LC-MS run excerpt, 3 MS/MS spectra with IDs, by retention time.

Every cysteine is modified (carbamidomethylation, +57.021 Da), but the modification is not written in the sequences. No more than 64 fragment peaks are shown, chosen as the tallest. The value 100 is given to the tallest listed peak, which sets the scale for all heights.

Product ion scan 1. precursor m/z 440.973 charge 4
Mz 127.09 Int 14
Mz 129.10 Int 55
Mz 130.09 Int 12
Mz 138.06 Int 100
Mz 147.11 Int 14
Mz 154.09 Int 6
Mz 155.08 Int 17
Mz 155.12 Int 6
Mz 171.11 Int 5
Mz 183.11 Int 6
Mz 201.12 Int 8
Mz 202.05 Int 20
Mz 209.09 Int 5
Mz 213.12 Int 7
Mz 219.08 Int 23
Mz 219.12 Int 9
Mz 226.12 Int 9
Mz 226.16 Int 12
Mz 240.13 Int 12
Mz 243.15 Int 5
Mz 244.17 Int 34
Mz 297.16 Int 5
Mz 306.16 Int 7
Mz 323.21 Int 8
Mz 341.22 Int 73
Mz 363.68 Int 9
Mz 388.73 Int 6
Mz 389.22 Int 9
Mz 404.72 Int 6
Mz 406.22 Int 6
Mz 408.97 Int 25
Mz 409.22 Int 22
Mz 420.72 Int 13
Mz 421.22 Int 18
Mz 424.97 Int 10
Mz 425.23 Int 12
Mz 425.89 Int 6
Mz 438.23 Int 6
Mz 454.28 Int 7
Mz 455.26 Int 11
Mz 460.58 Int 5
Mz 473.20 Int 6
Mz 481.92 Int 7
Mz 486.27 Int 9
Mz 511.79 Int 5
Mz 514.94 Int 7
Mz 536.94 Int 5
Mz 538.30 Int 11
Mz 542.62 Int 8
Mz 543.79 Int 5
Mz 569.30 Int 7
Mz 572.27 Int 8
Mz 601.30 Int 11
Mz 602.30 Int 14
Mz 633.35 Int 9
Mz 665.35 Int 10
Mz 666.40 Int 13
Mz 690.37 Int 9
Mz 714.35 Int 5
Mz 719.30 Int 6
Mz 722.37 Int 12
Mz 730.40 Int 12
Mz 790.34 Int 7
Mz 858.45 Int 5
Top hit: AM(+15.99)VNKDDIQKM(+15.99)NPPK (99%)
Peak identities:
Mz 127.09 Int 14 "none"
Mz 129.10 Int 55 "y1-H2O"
Mz 130.09 Int 12 "y1-NH3"
Mz 138.06 Int 100 "none"
Mz 147.11 Int 14 "y1"
Mz 154.09 Int 6 "none"
Mz 155.08 Int 17 "b2-CH4SO"
Mz 155.12 Int 6 "none"
Mz 171.11 Int 5 "y3²⁺"
Mz 183.11 Int 6 "none"
Mz 201.12 Int 8 "none"
Mz 202.05 Int 20 "none"
Mz 209.09 Int 5 "none"
Mz 213.12 Int 7 "none"
Mz 219.08 Int 23 "b2"
Mz 219.12 Int 9 "none"
Mz 226.12 Int 9 "none"
Mz 226.16 Int 12 "y2-H2O"
Mz 240.13 Int 12 "none"
Mz 243.15 Int 5 "none"
Mz 244.17 Int 34 "y2"
Mz 297.16 Int 5 "none"
Mz 306.16 Int 7 "none"
Mz 323.21 Int 8 "y3-H2O"
Mz 341.22 Int 73 "y3"
Mz 363.68 Int 9 "none"
Mz 388.73 Int 6 "none"
Mz 389.22 Int 9 "none"
Mz 404.72 Int 6 "none"
Mz 406.22 Int 6 "none"
Mz 408.97 Int 25 "none"
Mz 409.22 Int 22 "none"
Mz 420.72 Int 13 "none"
Mz 421.22 Int 18 "y7-NH3²⁺"
Mz 424.97 Int 10 "precursor-CH4SO⁴⁺"
Mz 425.23 Int 12 "precursor-CH4SO⁴⁺ iso1"
Mz 425.89 Int 6 "none"
Mz 438.23 Int 6 "y4-NH3"
Mz 454.28 Int 7 "none"
Mz 455.26 Int 11 "y4"
Mz 460.58 Int 5 "none"
Mz 473.20 Int 6 "int NKDD"
Mz 481.92 Int 7 "y12³⁺"
Mz 486.27 Int 9 "y8²⁺"
Mz 511.79 Int 5 "y9-CH4SO²⁺"
Mz 514.94 Int 7 "y13³⁺"
Mz 536.94 Int 5 "none"
Mz 538.30 Int 11 "y5-CH4SO"
Mz 542.62 Int 8 "none"
Mz 543.79 Int 5 "y9²⁺"
Mz 569.30 Int 7 "y10-CH4SO²⁺"
Mz 572.27 Int 8 "none"
Mz 601.30 Int 11 "y10²⁺"
Mz 602.30 Int 14 "y5"
Mz 633.35 Int 9 "y11-CH4SO²⁺"
Mz 665.35 Int 10 "y11²⁺"
Mz 666.40 Int 13 "y6-CH4SO"
Mz 690.37 Int 9 "y12-CH4SO²⁺"
Mz 714.35 Int 5 "none"
Mz 719.30 Int 6 "none"
Mz 722.37 Int 12 "y12²⁺"
Mz 730.40 Int 12 "y6"
Mz 790.34 Int 7 "b7"
Mz 858.45 Int 5 "y7"

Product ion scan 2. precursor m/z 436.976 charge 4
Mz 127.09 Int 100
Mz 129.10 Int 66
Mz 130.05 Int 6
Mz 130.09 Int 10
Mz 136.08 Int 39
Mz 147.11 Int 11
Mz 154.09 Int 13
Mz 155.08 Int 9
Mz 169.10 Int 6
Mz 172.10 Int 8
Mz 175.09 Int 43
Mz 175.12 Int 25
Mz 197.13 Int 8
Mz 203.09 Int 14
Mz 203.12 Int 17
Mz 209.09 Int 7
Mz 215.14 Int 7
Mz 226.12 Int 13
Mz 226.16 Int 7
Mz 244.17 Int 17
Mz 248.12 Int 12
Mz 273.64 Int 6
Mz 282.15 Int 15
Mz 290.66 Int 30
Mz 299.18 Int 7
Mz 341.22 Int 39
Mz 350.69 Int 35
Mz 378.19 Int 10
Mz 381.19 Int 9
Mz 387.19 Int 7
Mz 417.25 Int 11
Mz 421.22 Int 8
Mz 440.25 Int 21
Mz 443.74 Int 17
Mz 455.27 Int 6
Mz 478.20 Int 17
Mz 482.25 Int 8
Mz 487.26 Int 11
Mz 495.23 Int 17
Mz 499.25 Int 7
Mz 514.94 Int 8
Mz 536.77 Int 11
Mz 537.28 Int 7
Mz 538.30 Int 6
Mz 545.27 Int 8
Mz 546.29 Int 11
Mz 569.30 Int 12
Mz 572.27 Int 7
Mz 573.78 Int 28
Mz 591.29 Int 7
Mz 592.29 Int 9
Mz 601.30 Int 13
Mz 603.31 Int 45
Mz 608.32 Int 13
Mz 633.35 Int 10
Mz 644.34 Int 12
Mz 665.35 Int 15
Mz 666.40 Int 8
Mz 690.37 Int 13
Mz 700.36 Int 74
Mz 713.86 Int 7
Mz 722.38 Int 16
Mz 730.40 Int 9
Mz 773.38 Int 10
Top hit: AMVNKDDIQKM(+15.99)NPPK (99%)
Peak identities:
Mz 127.09 Int 100 "none"
Mz 129.10 Int 66 "y1-H2O"
Mz 130.05 Int 6 "none"
Mz 130.09 Int 10 "y1-NH3"
Mz 136.08 Int 39 "none"
Mz 147.11 Int 11 "y1"
Mz 154.09 Int 13 "none"
Mz 155.08 Int 9 "none"
Mz 169.10 Int 6 "none"
Mz 172.10 Int 8 "none"
Mz 175.09 Int 43 "a2"
Mz 175.12 Int 25 "none"
Mz 197.13 Int 8 "none"
Mz 203.09 Int 14 "b2"
Mz 203.12 Int 17 "none"
Mz 209.09 Int 7 "none"
Mz 215.14 Int 7 "none"
Mz 226.12 Int 13 "none"
Mz 226.16 Int 7 "y2-H2O"
Mz 244.17 Int 17 "y2"
Mz 248.12 Int 12 "none"
Mz 273.64 Int 6 "none"
Mz 282.15 Int 15 "none"
Mz 290.66 Int 30 "none"
Mz 299.18 Int 7 "none"
Mz 341.22 Int 39 "y3"
Mz 350.69 Int 35 "none"
Mz 378.19 Int 10 "none"
Mz 381.19 Int 9 "none"
Mz 387.19 Int 7 "none"
Mz 417.25 Int 11 "none"
Mz 421.22 Int 8 "y7-NH3²⁺"
Mz 440.25 Int 21 "none"
Mz 443.74 Int 17 "none"
Mz 455.27 Int 6 "y4"
Mz 478.20 Int 17 "none"
Mz 482.25 Int 8 "none"
Mz 487.26 Int 11 "none"
Mz 495.23 Int 17 "none"
Mz 499.25 Int 7 "none"
Mz 514.94 Int 8 "y13³⁺"
Mz 536.77 Int 11 "none"
Mz 537.28 Int 7 "none"
Mz 538.30 Int 6 "y5-CH4SO"
Mz 545.27 Int 8 "none"
Mz 546.29 Int 11 "none"
Mz 569.30 Int 12 "y10-CH4SO²⁺"
Mz 572.27 Int 7 "none"
Mz 573.78 Int 28 "none"
Mz 591.29 Int 7 "none"
Mz 592.29 Int 9 "none"
Mz 601.30 Int 13 "y10²⁺"
Mz 603.31 Int 45 "none"
Mz 608.32 Int 13 "none"
Mz 633.35 Int 10 "y11-CH4SO²⁺"
Mz 644.34 Int 12 "none"
Mz 665.35 Int 15 "y11²⁺"
Mz 666.40 Int 8 "none"
Mz 690.37 Int 13 "y12-CH4SO²⁺"
Mz 700.36 Int 74 "none"
Mz 713.86 Int 7 "y12-NH3²⁺"
Mz 722.38 Int 16 "y12²⁺"
Mz 730.40 Int 9 "y6"
Mz 773.38 Int 10 "none"
Probable second peptide in the scan: KDHNIPGELER (3+), giving y1 175.12, b3 381.19, y3 417.25, b4 495.23, y4 546.29, y5 603.31, b5 608.32, y6 700.36

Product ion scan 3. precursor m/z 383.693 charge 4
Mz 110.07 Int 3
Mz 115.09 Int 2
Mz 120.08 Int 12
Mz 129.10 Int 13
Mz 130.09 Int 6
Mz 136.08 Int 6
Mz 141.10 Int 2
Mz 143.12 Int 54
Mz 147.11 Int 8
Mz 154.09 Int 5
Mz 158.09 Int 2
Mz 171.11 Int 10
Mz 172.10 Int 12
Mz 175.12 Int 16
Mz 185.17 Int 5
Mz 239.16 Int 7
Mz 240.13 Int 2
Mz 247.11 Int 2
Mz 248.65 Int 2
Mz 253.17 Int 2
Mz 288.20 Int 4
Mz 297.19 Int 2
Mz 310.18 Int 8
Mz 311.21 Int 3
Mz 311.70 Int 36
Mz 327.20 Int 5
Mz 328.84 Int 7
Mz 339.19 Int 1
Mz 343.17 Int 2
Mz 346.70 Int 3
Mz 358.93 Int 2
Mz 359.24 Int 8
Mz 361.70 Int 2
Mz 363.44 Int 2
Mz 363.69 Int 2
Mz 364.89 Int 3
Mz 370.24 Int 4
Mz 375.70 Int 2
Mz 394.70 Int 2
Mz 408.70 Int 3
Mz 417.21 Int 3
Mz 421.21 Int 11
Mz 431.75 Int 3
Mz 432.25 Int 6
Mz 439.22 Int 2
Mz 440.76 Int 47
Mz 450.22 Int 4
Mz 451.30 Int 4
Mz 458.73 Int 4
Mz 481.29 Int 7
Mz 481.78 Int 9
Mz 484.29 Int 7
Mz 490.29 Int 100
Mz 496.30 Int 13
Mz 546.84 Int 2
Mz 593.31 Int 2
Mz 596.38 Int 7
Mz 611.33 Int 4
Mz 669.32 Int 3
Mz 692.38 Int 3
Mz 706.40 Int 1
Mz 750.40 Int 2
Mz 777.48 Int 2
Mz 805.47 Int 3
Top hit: KEKDFQGM(+15.99)LEYK (90%)
Peak identities:
Mz 110.07 Int 3 "none"
Mz 115.09 Int 2 "none"
Mz 120.08 Int 12 "F immonium"
Mz 129.10 Int 13 "y1-H2O"
Mz 130.09 Int 6 "y1-NH3"
Mz 136.08 Int 6 "Y immonium"
Mz 141.10 Int 2 "none"
Mz 143.12 Int 54 "none"
Mz 147.11 Int 8 "y1"
Mz 154.09 Int 5 "none"
Mz 158.09 Int 2 "none"
Mz 171.11 Int 10 "none"
Mz 172.10 Int 12 "none"
Mz 175.12 Int 16 "none"
Mz 185.17 Int 5 "none"
Mz 239.16 Int 7 "none"
Mz 240.13 Int 2 "b2-H2O"
Mz 247.11 Int 2 "none"
Mz 248.65 Int 2 "none"
Mz 253.17 Int 2 "none"
Mz 288.20 Int 4 "none"
Mz 297.19 Int 2 "none"
Mz 310.18 Int 8 "y2"
Mz 311.21 Int 3 "none"
Mz 311.70 Int 36 "none"
Mz 327.20 Int 5 "none"
Mz 328.84 Int 7 "none"
Mz 339.19 Int 1 "none"
Mz 343.17 Int 2 "none"
Mz 346.70 Int 3 "none"
Mz 358.93 Int 2 "none"
Mz 359.24 Int 8 "none"
Mz 361.70 Int 2 "none"
Mz 363.44 Int 2 "none"
Mz 363.69 Int 2 "none"
Mz 364.89 Int 3 "none"
Mz 370.24 Int 4 "none"
Mz 375.70 Int 2 "none"
Mz 394.70 Int 2 "none"
Mz 408.70 Int 3 "b7-NH3²⁺"
Mz 417.21 Int 3 "b7²⁺"
Mz 421.21 Int 11 "y3-H2O"
Mz 431.75 Int 3 "none"
Mz 432.25 Int 6 "none"
Mz 439.22 Int 2 "y3"
Mz 440.76 Int 47 "none"
Mz 450.22 Int 4 "none"
Mz 451.30 Int 4 "none"
Mz 458.73 Int 4 "none"
Mz 481.29 Int 7 "none"
Mz 481.78 Int 9 "none"
Mz 484.29 Int 7 "none"
Mz 490.29 Int 100 "none"
Mz 496.30 Int 13 "none"
Mz 546.84 Int 2 "none"
Mz 593.31 Int 2 "none"
Mz 596.38 Int 7 "none"
Mz 611.33 Int 4 "none"
Mz 669.32 Int 3 "none"
Mz 692.38 Int 3 "none"
Mz 706.40 Int 1 "none"
Mz 750.40 Int 2 "none"
Mz 777.48 Int 2 "none"
Mz 805.47 Int 3 "none"

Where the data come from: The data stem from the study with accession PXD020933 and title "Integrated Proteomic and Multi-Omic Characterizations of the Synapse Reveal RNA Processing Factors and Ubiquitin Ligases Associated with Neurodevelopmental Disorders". Species in the dataset: Homo sapiens and Mus musculus. The study maps the composition of the excitatory synapse by proteomics of postsynaptic density (PSD) preparations from human iPSC-derived induced neurons and third-trimester fetal human cortex. It also maps the interactors of the neurodevelopmental disorder proteins CUL3 and DDX3X by immunoprecipitation from adult mouse cortex, with IgG as control. Peptides were produced with trypsin as the protease. Instrument used: Q Exactive. Fragmentation used: HCD.